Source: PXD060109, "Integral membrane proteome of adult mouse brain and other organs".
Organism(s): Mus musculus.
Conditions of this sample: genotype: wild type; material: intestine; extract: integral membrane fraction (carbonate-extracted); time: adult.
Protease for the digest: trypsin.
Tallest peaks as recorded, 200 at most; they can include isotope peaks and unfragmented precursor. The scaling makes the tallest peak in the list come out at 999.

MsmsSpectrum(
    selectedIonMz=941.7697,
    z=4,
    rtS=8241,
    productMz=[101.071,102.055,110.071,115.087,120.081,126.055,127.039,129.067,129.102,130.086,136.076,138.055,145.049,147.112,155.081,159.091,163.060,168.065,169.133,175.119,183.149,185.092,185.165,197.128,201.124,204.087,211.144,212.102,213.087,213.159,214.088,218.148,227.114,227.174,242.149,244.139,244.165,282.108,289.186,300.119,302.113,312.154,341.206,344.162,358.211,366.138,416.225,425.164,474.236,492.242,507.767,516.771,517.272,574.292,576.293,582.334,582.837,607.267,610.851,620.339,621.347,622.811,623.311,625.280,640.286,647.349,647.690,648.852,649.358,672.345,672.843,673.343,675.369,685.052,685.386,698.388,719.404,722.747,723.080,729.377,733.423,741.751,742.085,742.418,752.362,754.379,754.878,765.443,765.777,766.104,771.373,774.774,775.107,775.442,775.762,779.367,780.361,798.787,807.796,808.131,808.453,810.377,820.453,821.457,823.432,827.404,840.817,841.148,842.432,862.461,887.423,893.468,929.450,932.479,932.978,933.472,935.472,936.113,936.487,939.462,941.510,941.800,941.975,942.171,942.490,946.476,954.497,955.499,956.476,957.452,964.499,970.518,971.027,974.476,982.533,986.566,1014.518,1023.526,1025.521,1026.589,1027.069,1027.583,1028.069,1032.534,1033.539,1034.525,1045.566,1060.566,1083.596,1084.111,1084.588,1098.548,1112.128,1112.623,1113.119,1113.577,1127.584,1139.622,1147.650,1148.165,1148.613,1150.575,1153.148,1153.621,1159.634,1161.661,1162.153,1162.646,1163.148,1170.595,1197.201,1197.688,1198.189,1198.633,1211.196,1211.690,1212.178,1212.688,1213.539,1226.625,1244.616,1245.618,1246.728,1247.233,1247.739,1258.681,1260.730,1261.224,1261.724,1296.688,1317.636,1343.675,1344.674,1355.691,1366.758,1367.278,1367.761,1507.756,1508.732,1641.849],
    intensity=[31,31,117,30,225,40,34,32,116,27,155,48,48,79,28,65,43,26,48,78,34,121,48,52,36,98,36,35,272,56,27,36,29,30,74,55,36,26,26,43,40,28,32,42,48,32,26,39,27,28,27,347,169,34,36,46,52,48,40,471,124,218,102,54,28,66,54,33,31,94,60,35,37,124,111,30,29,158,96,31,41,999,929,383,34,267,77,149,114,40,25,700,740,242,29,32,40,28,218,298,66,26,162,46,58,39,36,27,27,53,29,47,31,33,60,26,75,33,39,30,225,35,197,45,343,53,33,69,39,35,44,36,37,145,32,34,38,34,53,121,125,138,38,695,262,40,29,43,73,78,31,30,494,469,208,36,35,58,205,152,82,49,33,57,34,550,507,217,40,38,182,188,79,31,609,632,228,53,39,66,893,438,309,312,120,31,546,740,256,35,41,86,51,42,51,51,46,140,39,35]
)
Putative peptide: SRPVLQVFVHGESLRSFLIGVVVPDPDSLPSFAAK 0.99
Calculated mass: 3763.0461 Da
Precursor error: +0.9 ppm
Matched intensity: 71%
Bonds covered: 22 of 34
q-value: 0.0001
Source protein: Long-chain-fatty-acid--CoA ligase 5 (Acsl5, Q8JZR0)
Organism: Mus musculus
Neutral mass: 3763.050 Da
Residues the ladder does not order: S1-R2, P3-Q6, V7-V9, S13-F17, P30-F32
Explained peaks:
y1	147.112
y2	218.148
y3	289.186
y6	620.339
y7	733.423
y8	820.453
y9	935.472
y10	1032.534
y10++	516.771
y11++	574.292
y12	1244.616
y12++	622.811
y13	1343.675
y13++	672.345
b2	244.139
b6++	341.206
b9	1026.589
b10++	582.334
b11++	610.851
b12++	675.369
b17++	970.518
b17+++	647.349
b18++	1027.069
b18+++	685.052
b19++	1083.596
b19+++	722.747
b20++	1112.128
b20+++	741.751
b21++	1161.661
b21+++	774.774
b22++	1211.196
b22+++	807.796
b23++	1260.730
b23+++	840.817
b25++	1366.758
y1-H2O	129.102
y1-NH3	130.086
y2-NH3	201.124
y7-H2O++	358.211
y10-H2O	1014.518
y10-H2O++	507.767
y12-H2O	1226.625
b2-NH3	227.114
b21-NH3++	1153.148
int(PV-CO)	169.133
int(LP-CO)	183.149
int(PS)	185.092
int(VL-CO)	185.165
int(PV)	197.128
int(LP)	211.144
int(PD)	213.087
int(VL)	213.159
int(LI)	227.174
int(LQ)	242.149
int(PDS-H2O)	282.108
int(PDS)	300.119
int(VPD)	312.154
int(PDPD)	425.164
int(PSFAA)	474.236
int(PDPDSL)	625.280
immonium Q	101.071
immonium E	102.055
immonium H	110.071
immonium F	120.081
int(PD) M+1	214.088
y10++ M+1	517.272
b10++ M+1	582.837
y6 M+1	621.347
y12++ M+1	623.311
y13++ M+1	672.843
y13++ M+2	673.343
b18+++ M+1	685.386
b19+++ M+1	723.080
b20+++ M+1	742.085
b20+++ M+2	742.418
b21+++ M+1	775.107
b21+++ M+2	775.442
b22+++ M+1	808.131
y8 M+1	821.457
b23+++ M+1	841.148
b17++ M+1	971.027
b9 M+1	1027.583
y10 M+1	1033.539
b20++ M+1	1112.623
b20++ M+2	1113.119
b21++ M+1	1162.153
b21++ M+2	1162.646
b21++ M+3	1163.148
b22++ M+1	1211.690
y12 M+1	1245.618
b23++ M+1	1261.224
b23++ M+2	1261.724
y13 M+1	1344.674
Another precursor seems to contribute: QYHEVIGFPVM(ox)PPYWALGFQLC(cam)R, charge 3, m/z 942.13; its peaks: y1 175.119, y4 576.293, b7 827.404, y7 893.468, y8 964.499, b8 974.476, y9 1150.575, b10 1170.595, b11 1317.636, y12 1507.756